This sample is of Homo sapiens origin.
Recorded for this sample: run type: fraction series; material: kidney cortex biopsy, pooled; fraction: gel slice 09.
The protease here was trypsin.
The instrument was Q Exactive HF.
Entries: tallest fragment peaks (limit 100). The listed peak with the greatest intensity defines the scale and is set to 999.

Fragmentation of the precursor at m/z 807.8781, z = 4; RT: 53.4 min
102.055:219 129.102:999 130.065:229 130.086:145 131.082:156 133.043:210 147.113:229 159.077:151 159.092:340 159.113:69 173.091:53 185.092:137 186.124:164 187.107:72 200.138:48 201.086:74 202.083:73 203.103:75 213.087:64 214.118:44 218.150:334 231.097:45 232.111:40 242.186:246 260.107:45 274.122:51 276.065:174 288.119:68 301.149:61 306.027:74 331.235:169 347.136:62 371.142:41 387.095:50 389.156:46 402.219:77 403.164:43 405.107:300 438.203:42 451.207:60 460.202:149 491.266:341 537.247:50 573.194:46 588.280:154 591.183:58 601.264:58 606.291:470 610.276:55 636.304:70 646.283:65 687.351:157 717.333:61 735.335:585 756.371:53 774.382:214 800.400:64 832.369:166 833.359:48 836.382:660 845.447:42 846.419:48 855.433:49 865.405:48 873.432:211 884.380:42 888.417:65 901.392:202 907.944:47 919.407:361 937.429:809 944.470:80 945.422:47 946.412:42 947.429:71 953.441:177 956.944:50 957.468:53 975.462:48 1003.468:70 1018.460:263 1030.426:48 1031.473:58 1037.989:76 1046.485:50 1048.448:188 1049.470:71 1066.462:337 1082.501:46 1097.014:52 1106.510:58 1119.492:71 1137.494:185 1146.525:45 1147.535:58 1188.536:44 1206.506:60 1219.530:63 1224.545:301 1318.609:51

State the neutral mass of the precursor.
3227.483 Da, which is the difference m/z − 1.00728 multiplied by 4.

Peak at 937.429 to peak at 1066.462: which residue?
gap=129.033; residue=glutamate (E); residue mass=129.043

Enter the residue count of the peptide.
The peptide is 28 residues long.

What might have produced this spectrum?
LKC[+57.0215]DEWSVNSVGKIEC[+57.0215]VSAETTEDC[+57.0215]IAK 0.99

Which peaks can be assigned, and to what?
y1 at 147.113, y2 at 218.150, y3 at 331.235, y4 at 491.266, y5 at 606.291, y6 at 735.335, y7 at 836.382, y8 at 937.429, y9 at 1066.462, y10 at 1137.494, y11 at 1224.545, b2 at 242.186, b3 at 402.219, b5 at 646.283, b6 at 832.369, b7 at 919.407, b7^2 at 460.202, b8 at 1018.460, b10 at 1219.530, b10^2 at 610.276, b11 at 1318.609, b15^2 at 873.432, b16^2 at 953.441, b18^2 at 1046.485, b20^2 at 1146.525, y1-18 at 129.102, y1-17 at 130.086, y2-18 at 200.138, y5-18 at 588.280, y6-18 at 717.333, y9-18 at 1048.448, y10-18 at 1119.492, y17-17^2 at 947.429, y20-18^2 at 1097.014, b7-18 at 901.392, b10-18^2 at 601.264, b14-17^2 at 800.400, b18-17^2 at 1037.989, b21-17^2 at 1188.536, internal SA-28 at 131.082, internal SA at 159.077, internal SV-28 at 159.113, internal AE-28 at 173.091, internal TT-18 at 185.092, internal GK at 186.124, internal SV at 187.107, internal AE at 201.086, internal NS at 202.083, internal TT at 203.103, internal ET-18 at 213.087, internal VN at 214.118, internal ET at 231.097, internal C[+57.0215]V-28 at 232.111, internal C[+57.0215]V at 260.107, internal C[+57.0215]I at 274.122, internal C[+57.0215]D at 276.065, internal SAE at 288.119, internal SVN at 301.149, internal C[+57.0215]VS at 347.136, internal C[+57.0215]DE-18 at 387.095, internal EWS at 403.164, internal C[+57.0215]DE at 405.107, internal C[+57.0215]DEW at 591.183, imm. E at 102.055, imm. C(cam) at 133.043, imm. W at 159.092

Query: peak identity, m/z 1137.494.
The identity of the m/z 1137.494 peak is y10: the last 10 residues (AETTEDCIAK), charge 1+.

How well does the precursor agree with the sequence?
With a calculated m/z of 807.8769, the error comes to +1.5 ppm.

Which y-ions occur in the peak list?
y1, y2, y3, y4, y5, y6, y7, y8, y9, y10 and y11.